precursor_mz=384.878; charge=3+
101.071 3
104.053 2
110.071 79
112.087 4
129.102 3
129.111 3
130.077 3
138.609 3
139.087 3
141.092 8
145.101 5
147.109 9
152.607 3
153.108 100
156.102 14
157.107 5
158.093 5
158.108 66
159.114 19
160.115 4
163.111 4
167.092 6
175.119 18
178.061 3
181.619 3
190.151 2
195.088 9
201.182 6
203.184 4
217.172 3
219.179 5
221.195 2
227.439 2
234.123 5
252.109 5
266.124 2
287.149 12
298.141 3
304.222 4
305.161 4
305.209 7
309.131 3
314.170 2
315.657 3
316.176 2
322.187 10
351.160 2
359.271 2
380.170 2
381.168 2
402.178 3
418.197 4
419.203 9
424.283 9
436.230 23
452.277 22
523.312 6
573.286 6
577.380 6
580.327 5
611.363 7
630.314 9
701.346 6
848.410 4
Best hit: [iTRAQ8plex]-FAGHNFR, 99%
Chemical formula: C46[13C]7H77N16[15N]O12 | Theoretical neutral mass: 1151.6143 Da | Share of listed intensity explained: 39% | Backbone bonds with an ion: 6 of 6 | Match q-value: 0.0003 | Residues the ladder does not order: none
Annotation:
110.071  immonium H
112.087  immonium R-NH3
157.107  y1-H2O
158.093  y1-NH3
175.119  y1
266.124  internal AGH
287.149  y4^2
305.161  y2-NH3
309.131  internal GHN
315.657  y5^2
322.187  y2
419.203  y3-NH3
424.283  a1
436.230  y3
452.277  b1
523.312  b2
573.286  y4
630.314  y5
701.346  y6

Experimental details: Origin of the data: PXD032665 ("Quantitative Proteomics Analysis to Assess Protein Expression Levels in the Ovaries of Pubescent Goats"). The sample derives from Capra hircus. Conditions of this sample: strain: Anhui white goat; material: ovary; itraq mix: prepubertal and pubertal ovaries. Peptides were generated by digestion with trypsin. MS used: Q Exactive HF.